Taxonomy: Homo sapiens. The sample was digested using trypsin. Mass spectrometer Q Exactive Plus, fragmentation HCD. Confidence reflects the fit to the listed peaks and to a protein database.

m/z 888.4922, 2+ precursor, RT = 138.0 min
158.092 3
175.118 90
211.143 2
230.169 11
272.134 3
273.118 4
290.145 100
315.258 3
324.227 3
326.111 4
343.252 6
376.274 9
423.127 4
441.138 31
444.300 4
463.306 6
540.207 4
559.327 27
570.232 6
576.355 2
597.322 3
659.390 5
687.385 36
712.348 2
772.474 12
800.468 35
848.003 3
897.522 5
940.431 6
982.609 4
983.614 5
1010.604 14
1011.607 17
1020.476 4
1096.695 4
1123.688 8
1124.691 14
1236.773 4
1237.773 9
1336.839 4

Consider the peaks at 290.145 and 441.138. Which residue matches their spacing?
The gap is 150.993, which matches cysteine (C) with trioxidation, residue mass 150.994.

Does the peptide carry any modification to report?
The answer is yes: a TMT 6/10/11-plex tag on the N-terminus and trioxidation on C11.

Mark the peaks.
158.092 = y1-NH3, 175.118 = y1, 211.143 = internal-LP, 230.169 = whole tag, 272.134 = y2-H2O, 273.118 = y2-NH3, 290.145 = y2, 315.258 = a1, 324.227 = internal-LPL, 343.252 = b1, 423.127 = y3-H2O, 441.138 = y3, 444.300 = b2, 540.207 = y4, 559.327 = b3, 659.390 = a4, 687.385 = b4, 772.474 = a5, 800.468 = b5, 897.522 = b6, 982.609 = a7, 1010.604 = b7, 1011.607 = b7 13C, 1123.688 = b8, 1236.773 = b9

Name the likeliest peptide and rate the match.
[+229.1629]-LTDQLPLIIVC[+47.9847]DR
P(correct): 90%
Alternatives: none

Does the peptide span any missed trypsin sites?
No.

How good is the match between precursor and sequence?
Taking 888.4924 as the calculated m/z, the error equals -0.2 ppm.

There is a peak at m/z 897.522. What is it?
For m/z 897.522, the assignment is b6: the first 6 residues (LTDQLP), charge 1+.

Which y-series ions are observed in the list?
y1, y2, y3 and y4.